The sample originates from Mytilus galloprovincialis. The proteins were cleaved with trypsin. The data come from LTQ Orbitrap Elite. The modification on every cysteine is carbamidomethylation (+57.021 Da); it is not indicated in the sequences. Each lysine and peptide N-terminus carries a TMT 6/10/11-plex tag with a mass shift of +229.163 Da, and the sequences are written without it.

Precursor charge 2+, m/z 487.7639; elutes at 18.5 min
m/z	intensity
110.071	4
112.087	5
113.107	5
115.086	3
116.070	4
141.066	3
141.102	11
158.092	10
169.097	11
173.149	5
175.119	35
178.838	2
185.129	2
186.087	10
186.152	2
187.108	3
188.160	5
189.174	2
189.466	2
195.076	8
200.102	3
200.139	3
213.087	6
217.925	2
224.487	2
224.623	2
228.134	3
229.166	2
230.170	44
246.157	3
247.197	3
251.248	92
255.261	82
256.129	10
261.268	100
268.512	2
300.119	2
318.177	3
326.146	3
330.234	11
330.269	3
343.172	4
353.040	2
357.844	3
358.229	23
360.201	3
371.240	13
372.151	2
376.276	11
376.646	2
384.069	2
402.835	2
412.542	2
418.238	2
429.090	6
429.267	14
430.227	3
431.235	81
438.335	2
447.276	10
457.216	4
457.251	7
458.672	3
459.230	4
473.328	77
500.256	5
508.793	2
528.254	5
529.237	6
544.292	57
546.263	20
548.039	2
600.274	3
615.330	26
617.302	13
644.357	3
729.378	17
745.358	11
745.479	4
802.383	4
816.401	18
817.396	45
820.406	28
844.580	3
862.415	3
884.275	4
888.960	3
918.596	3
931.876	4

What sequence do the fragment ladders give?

Precursor record: m/z 487.7639 | charge 2+ | neutral mass 973.513 Da.

The y series goes from the C-terminus, and its starting value is water plus a proton (19.018):
y1 175.119: +156.101 = R
y2 246.157: +71.038 = A
y3 360.201: +114.044 = N
y4 431.235: +71.034 = A
y5 546.263: +115.028 = a mass that would fit D
y6 617.302: +71.039 = A
Subtract the last y ion from the whole peptide (MH+): 357.22 = Q with the terminal +229.16

b ions read from the N-terminal end; the starting point is a proton (1.007):
b1 358.229: +357.222 = Q with the terminal +229.16
b2 429.267: +71.038 = A
b3 544.292: +115.025 = a mass that would fit D
b4 615.330: +71.038 = A
b5 729.378: +114.048 = N
What is left from the last b ion to MH+ less water: 227.13 = a gap (could be A + R, or L/I + N, or Q + V, in either order)

Sequence with mass gaps: QA[115.025 Da]ANAR.

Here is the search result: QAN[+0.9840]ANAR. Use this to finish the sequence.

The gap of 115.025 is N[+0.9840], calculated 115.027.
Peptide mass: 973.514 Da (calculated).

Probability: 0.99
Marked peaks:
* 112.087 = Imm-R-NH3
* 158.092 = y(1)-NH3
* 175.119 = y(1)
* 230.170 = intact tag
* 246.157 = y(2)
* 330.234 = a(1)
* 343.172 = y(3)-NH3
* 358.229 = b(1)
* 360.201 = y(3)
* 372.151 = int. AN[+0.9840]AN
* 429.267 = b(2)
* 431.235 = y(4)
* 529.237 = y(5)-NH3
* 544.292 = b(3)
* 546.263 = y(5)
* 600.274 = y(6)-NH3
* 615.330 = b(4)
* 617.302 = y(6)
* 729.378 = b(5)